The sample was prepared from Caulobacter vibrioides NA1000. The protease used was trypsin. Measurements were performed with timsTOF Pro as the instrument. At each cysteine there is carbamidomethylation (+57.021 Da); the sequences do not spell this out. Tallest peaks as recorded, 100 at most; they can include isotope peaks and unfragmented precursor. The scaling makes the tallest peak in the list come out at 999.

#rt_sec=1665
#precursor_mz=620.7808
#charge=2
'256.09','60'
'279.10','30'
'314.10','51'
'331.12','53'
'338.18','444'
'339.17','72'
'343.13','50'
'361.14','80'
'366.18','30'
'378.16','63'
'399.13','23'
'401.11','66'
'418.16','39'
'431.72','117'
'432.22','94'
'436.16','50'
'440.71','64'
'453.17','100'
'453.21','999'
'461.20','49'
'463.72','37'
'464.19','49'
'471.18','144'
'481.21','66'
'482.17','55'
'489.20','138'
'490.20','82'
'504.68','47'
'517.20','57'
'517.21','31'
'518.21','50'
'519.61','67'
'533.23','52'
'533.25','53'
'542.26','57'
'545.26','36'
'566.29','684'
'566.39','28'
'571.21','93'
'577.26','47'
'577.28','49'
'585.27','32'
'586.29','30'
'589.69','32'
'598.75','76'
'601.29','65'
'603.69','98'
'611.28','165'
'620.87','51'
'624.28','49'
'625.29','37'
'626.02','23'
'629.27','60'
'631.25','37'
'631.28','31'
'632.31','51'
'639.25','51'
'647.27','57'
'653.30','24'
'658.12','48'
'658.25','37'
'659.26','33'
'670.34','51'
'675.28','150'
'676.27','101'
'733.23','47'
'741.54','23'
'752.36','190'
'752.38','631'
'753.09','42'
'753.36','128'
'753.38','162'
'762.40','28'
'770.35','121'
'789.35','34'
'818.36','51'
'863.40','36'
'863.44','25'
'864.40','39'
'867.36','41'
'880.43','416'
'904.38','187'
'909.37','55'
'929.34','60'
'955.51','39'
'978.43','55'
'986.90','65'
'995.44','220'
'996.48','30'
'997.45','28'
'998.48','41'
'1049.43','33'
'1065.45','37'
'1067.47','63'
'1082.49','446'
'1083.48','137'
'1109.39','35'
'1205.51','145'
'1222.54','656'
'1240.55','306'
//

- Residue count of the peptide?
  Peptide length = 10 residues.

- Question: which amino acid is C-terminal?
  R, arginine.

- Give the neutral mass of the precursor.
  1239.547 Da, i.e. (m/z − 1.00728) × 2.

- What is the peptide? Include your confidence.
  1) SASDQWIDYR (prob. 0.99)

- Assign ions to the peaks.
  338.18 is y2, 453.21 is y3, 566.29 is y4, 752.38 is y5, 880.43 is y6, 440.71 is y6 2+, 995.44 is y7, 1082.49 is y8, 577.26 is y9 2+, 361.14 is b4, 489.20 is b5, 675.28 is b6, 863.40 is y6-NH3, 431.72 is y6-H2O 2+, 978.43 is y7-NH3, 1065.45 is y8-NH3, 533.23 is y8-NH3 2+, 343.13 is b4-H2O, 471.18 is b5-H2O, 658.25 is b6-NH3, 770.35 is b7-H2O, 1049.43 is b9-NH3, 647.27 is a6, 1240.55 is precursor, 279.10 is internal-DY, 331.12 is internal-SDQ, 517.20 is internal-SDQW, 432.22 is y6-H2O 2+ iso1, 676.27 is b6 iso1, 753.38 is y5 iso1, 864.40 is y6-NH3 iso1

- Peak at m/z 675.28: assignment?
  That's b6 at m/z 675.28, in other words the first 6 residues (SASDQW), charge 1+.